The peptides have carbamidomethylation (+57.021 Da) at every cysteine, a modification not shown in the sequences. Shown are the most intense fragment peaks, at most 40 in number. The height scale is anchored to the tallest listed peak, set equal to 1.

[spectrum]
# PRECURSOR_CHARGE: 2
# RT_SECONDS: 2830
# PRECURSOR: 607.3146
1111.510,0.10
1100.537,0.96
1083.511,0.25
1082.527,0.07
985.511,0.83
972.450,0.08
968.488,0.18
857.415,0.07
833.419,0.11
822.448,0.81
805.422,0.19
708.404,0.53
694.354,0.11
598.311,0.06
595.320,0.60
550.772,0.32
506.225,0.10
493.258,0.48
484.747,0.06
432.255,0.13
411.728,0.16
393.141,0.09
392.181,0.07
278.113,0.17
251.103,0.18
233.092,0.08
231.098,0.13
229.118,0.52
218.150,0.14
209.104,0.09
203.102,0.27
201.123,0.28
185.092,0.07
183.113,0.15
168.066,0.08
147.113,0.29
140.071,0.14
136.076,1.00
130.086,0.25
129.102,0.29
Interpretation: IDYNLYREK
Assignment confidence: confident
Runners-up: none close
Mods: none | Chemical formula: C55H84N14O17 | Theoretical neutral mass: 1212.6139 Da | Precursor error: +0.6 ppm | Matched intensity: 83% | Cleavages seen: 7 of 8 | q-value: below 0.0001 | Source protein: Cyclin-T-like (LOC113504303, A0A7E5WQB7) | Protein's organism: Trichoplusia ni | Neutral mass: 1212.615 Da
Ion assignments:
y1-H2O 129.102
y1-NH3 130.086
immonium Y 136.076
y1 147.113
a2 201.123
b2 229.118
int YN 278.113
b3 392.181
int DYN 393.141
y6++ 411.728
y3 432.255
y7-NH3++ 484.747
y7++ 493.258
b4 506.225
y8++ 550.772
y4 595.320
precursor-H2O++ 598.311
y5 708.404
y6-NH3 805.422
y6 822.448
y7-NH3 968.488
y7 985.511
y8-H2O 1082.527
y8-NH3 1083.511
y8 1100.537

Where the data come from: The sample derives from Trichoplusia ni. Digestion enzyme: trypsin. These are HCD spectra acquired on Orbitrap Exploris 480.